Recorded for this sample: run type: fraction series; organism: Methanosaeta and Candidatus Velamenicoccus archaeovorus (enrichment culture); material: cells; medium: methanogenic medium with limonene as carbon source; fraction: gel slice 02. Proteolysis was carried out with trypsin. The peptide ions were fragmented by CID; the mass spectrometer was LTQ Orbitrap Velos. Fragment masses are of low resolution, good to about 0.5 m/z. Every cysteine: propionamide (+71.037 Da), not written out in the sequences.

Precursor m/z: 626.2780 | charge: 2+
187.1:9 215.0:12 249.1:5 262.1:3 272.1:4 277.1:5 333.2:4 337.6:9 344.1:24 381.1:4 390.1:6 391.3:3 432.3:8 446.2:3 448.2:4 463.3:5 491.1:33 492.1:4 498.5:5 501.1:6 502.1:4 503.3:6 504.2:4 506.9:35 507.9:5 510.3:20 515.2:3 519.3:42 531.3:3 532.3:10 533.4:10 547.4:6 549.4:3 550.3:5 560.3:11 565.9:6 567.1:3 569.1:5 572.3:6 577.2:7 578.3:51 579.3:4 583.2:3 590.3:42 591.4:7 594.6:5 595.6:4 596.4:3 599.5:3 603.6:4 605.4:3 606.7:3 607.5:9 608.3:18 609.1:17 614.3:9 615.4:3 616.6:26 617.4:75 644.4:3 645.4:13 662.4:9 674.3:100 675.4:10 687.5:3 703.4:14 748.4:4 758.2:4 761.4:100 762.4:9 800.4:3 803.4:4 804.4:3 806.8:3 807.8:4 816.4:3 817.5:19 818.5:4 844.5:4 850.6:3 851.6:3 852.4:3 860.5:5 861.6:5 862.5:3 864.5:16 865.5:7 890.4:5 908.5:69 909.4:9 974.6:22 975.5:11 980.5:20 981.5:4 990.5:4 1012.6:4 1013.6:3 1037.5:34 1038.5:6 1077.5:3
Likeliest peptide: DVEFSPEDASR, probability 99%
Molecular formula: C52H78N14O22
Calculated mass: 1250.5415 Da
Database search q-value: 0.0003
Order taken from the database: D1-V2
Peaks accounted for: y(6) (674.3), y(7) (761.4), p-H2O++ (617.4), y(8) (908.5), b(5) (578.3), y(9)++ (519.3), y(9) (1037.5), b(4) (491.1), b(3) (344.1), y(9)-H2O++ (510.3), b(2) (215.0), b(5)-H2O or y(5)-NH3 (560.3), y(7) 13C (762.4), y(8) 13C (909.4), a(2) (187.1), y(6)++ (337.6), y(5) (577.2), y(9) 13C (1038.5), y(8)-H2O (890.4), a(5) (550.3), a(4) (463.3), b(4) 13C (492.1), b(9) (990.5), y(3) (333.2), y(4) (448.2), b(5) 13C (579.3), y(2) (262.1), b(7) (804.4), b(10) (1077.5)